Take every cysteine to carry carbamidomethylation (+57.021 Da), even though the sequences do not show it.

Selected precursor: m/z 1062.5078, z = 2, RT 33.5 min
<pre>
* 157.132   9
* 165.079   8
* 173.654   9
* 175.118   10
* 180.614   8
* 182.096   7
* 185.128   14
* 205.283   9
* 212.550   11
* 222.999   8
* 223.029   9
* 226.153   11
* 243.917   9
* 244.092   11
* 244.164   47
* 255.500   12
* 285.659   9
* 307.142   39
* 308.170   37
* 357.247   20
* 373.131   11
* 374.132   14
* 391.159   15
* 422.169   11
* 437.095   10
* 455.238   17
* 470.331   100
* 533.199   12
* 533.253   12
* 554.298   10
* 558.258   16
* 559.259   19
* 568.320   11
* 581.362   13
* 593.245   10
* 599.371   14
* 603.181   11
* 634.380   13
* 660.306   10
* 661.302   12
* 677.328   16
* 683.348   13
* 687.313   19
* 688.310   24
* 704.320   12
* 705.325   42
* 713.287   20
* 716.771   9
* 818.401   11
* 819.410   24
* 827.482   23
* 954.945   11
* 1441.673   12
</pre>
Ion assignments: 307.142 -> y2 +CK, 422.169 -> y3 +D, 713.287 -> y5 +YQ, 1441.673 -> y11, 308.170 -> b3 +IGH, 455.238 -> b4 +F, 568.320 -> b5 +L, 683.348 -> b6 +D, 533.199 -> y4-NH3
Best candidate: IGHFLDKEVMQLYQDCK
Probability: 0.90
Calculated mass: 2123.0180 Da; Share of listed intensity explained: 20%; Bonds covered: 7 of 16; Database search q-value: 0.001; Observed mass: 2123.001 Da

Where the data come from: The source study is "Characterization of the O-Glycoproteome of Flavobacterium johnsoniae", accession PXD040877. The sample analysed here came from Flavobacterium johnsoniae UW101. Conditions of this sample: strain: UW101; material: soluble fraction; extract: SDS-PAGE gel bands, trypsin digest. Enzyme used for proteolysis: trypsin. The instrument used was Orbitrap Fusion Lumos.